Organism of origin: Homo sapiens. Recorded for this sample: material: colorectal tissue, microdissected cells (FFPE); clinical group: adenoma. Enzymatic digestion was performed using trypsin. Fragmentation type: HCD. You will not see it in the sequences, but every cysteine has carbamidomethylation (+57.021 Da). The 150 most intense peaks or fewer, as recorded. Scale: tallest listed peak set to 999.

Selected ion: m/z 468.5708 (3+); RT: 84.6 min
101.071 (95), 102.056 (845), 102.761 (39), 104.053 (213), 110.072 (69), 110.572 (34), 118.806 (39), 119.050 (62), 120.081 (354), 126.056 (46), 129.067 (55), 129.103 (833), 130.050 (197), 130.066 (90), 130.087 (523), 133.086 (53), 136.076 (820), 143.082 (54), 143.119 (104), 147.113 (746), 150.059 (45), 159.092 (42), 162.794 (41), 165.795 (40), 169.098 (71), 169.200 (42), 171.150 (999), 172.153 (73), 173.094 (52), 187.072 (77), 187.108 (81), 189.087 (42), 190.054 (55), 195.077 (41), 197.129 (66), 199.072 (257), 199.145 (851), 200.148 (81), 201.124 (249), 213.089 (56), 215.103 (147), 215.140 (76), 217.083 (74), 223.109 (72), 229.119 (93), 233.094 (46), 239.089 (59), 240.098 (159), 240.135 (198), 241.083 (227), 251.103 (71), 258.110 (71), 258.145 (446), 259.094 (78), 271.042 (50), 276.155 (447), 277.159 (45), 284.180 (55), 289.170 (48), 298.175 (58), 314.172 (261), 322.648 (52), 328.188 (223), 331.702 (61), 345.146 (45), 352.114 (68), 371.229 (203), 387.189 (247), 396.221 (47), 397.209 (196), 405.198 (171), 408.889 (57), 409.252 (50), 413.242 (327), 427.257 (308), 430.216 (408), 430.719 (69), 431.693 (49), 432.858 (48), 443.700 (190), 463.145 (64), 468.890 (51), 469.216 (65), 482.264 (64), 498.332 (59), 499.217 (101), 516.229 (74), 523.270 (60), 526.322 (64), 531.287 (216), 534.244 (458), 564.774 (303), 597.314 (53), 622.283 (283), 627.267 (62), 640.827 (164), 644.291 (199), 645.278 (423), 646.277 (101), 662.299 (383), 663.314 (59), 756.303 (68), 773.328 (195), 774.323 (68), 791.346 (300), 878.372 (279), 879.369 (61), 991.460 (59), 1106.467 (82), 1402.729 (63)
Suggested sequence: VVVDLSEQEEEK
Estimated confidence: 99%
Modifications: none
Intensity explained: 64%
Backbone bonds with an ion: 10 of 11
Protein match: tRNA (guanine(26)-N(2))-dimethyltransferase (TRMT1, Q9NXH9)
Residues: 115-126
Taxon: Homo sapiens
Explained peaks: 147.113 y1, 276.155 y2, 405.198 y3, 534.244 y4, 662.299 y5, 791.346 y6, 878.372 y7, 991.460 y8, 1106.467 y9, 199.145 b2, 413.242 b4, 526.322 b5, 129.103 y1-H2O, 130.087 y1-NH3, 258.145 y2-H2O, 130.066 y2-NH3(2+), 387.189 y3-H2O, 516.229 y4-H2O, 644.291 y5-H2O, 645.278 y5-NH3, 322.648 y5-H2O(2+), 773.328 y6-H2O, 171.150 a2, 498.332 a5, 187.108 int VD-CO, 189.087 int SE-CO, 199.072 int SE-H2O, 201.124 int LS, 215.103 int VD, 217.083 int SE, 229.119 int DL, 240.098 int EQ-H2O, 241.083 int EE-H2O, 258.110 int EQ, 259.094 int EE, 314.172 int VVD, 328.188 int VDL, 427.257 int VVDL, 101.071 Imm-Q, 102.056 Imm-E, 172.153 a2 isotope, 200.148 b2 isotope, 277.159 y2 isotope, 646.277 y5-NH3 isotope, 879.369 y7 isotope